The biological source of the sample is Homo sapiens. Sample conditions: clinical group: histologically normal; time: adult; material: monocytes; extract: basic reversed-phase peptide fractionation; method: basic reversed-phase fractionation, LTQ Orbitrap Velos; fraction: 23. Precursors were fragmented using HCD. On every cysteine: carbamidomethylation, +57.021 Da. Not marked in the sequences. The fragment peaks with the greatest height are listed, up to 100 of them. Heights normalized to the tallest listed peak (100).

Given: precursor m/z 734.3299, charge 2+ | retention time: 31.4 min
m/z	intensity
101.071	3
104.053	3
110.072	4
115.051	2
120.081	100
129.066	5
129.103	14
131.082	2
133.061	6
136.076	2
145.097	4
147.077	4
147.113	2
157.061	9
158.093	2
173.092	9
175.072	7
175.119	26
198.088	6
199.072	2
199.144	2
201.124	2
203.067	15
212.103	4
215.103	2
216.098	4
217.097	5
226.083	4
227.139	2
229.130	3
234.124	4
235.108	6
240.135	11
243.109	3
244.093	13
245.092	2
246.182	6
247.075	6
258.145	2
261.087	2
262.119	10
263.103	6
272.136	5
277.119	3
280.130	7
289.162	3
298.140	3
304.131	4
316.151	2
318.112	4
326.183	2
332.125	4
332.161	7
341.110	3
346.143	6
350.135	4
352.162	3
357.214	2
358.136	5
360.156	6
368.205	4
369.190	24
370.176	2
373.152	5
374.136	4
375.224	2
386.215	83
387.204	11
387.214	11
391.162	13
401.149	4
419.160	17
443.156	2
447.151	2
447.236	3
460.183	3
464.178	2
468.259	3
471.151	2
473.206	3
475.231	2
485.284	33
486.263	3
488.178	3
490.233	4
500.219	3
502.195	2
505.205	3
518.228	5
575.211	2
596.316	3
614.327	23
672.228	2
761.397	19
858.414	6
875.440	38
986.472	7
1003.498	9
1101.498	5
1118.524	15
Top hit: SDFN[Deamidated]QNFEVPNR (fairly confident); or SDFNQ[Deamidated]NFEVPNR (doubtful)
The fragments leave the site open.
Elemental formula: C63H90N18O23
Calculated monoisotopic mass: 1466.6426 Da
Precursor error: +1.8 ppm
Share of listed intensity explained: 67%
Backbone bonds with an ion: 10 of 11
Protein match: Myeloid cell nuclear differentiation antigen (MNDA, P41218)
Taxon: Homo sapiens
Order not fixed by the main ion series: S1-D2
Peaks accounted for, assuming the first: y1 (175.119); y2 (289.162); y3 (386.215); y4 (485.284); y5 (614.327); y6 (761.397); y7 (875.440); y8 (1003.498); y9 (1118.524); b2 (203.067); b3 (350.135); y1-NH3 (158.093); y2-NH3 (272.136); y3-H2O (368.205); y3-NH3 (369.190); y4-NH3 (468.259); y5-H2O (596.316); y7-NH3 (858.414); y8-NH3 (986.472); y9-NH3 (1101.498); b3-H2O (332.125); b4-H2O (447.151); b5-H2O (575.211); a2 (175.072); internal PN (212.103); internal N[Deamidated]Q-CO (216.098); internal NF-CO (234.124); internal DF-CO (235.108); internal QN (243.109); internal N[Deamidated]Q (244.093); internal NF (262.119); internal DF (263.103); internal FE (277.119); internal N[Deamidated]QN (358.136); internal FN[Deamidated]Q (391.162); internal NFEV (490.233); internal FN[Deamidated]QN (505.205); immonium Q (101.071); immonium F (120.081)